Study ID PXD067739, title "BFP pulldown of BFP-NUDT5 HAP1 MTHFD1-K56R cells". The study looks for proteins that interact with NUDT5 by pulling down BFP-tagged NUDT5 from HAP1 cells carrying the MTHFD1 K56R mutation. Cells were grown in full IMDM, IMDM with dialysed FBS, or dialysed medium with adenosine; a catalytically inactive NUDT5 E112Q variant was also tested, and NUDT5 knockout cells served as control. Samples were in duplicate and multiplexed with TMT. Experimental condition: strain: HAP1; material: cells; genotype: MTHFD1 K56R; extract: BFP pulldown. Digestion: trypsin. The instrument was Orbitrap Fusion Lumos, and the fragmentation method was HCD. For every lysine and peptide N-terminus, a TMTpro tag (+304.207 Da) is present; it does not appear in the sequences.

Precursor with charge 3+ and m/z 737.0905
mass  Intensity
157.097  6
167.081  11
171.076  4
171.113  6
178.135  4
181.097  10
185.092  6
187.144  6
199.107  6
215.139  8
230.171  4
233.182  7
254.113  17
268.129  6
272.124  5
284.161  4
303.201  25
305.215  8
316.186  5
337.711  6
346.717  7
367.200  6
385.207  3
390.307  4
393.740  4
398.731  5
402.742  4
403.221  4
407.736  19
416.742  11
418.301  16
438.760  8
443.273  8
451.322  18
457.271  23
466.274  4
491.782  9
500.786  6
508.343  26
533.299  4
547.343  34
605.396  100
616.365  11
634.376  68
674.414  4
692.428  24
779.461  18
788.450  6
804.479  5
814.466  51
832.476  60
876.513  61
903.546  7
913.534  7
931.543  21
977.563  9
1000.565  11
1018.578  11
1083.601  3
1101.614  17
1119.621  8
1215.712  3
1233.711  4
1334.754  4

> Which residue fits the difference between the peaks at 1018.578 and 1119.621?
A difference of 101.043 is observed; it matches threonine (T), residue mass 101.048.

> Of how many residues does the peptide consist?
The peptide has 16 residues.

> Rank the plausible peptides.
LESPTVSTLTPSSPGK
Chance of being right: 99%

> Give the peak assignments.
605.396  y3
634.376  b3
876.513  y6
832.476  b5
814.466  b5-H2O
547.343  b2
508.343  y2
303.201  y3^2
692.428  y4
931.543  b6
451.322  y1
779.461  y5
254.113  internal PSS-H2O
1101.614  b8-H2O
418.301  b1
1000.565  b7-H2O
167.081  internal SP-H2O
1018.578  b7
616.365  b3-H2O
181.097  internal PT-H2O
977.563  y7
305.215  cleaved tag
438.760  y6^2
215.139  internal TL
1119.621  b8
913.534  b6-H2O
346.717  y4^2
903.546  a6
171.113  internal PT-CO
199.107  internal PT
185.092  internal SP
788.450  y13^2
157.097  internal SP-CO
337.711  y4-H2O^2
187.144  internal TL-CO
272.124  internal PSS
804.479  a5
316.186  internal TLT
390.307  a1
403.221  internal STLT
674.414  y4-H2O
385.207  internal SPTV

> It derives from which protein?
Pyrroline-5-carboxylate reductase 2 (PYCR2, Q96C36), residues 292 to 307.

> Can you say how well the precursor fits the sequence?
The calculated m/z is 737.0906, so the error is -0.1 ppm.